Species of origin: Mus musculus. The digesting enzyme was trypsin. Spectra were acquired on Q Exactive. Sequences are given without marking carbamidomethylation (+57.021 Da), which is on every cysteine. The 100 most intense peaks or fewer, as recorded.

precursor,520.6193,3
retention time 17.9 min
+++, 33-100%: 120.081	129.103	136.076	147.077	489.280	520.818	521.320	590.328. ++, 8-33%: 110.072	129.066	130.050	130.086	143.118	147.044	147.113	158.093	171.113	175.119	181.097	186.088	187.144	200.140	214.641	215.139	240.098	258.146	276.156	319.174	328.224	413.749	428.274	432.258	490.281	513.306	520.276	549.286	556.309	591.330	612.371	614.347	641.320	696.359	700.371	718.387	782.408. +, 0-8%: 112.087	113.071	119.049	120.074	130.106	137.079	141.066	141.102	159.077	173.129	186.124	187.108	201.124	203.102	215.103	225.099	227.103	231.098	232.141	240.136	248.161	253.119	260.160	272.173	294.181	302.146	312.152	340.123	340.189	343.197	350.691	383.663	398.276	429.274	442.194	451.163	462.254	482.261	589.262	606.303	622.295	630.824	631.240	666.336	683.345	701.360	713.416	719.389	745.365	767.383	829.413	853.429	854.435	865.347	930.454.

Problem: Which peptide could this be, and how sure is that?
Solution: VAKVDVTEQTGLSGR, probability 0.99

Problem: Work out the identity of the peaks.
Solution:
ion	m/z
Imm-R-17	112.09
b3-18^2	141.10
a2	143.12
y1-17	158.09
b2	171.11
y1	175.12
y2	232.14
int GLS-18	240.14
int GLS	258.15
y3-17	302.15
y3	319.17
int KVD	343.20
y7-18^2	350.69
b4	398.28
y4	432.26
y5	489.28
y5 M+1	490.28
b5	513.31
y6	590.33
y6 M+1	591.33
b6	612.37
y7-18	700.37
y7-17	701.36
b7	713.42
y7	718.39
y7 M+1	719.39
y8-18	829.41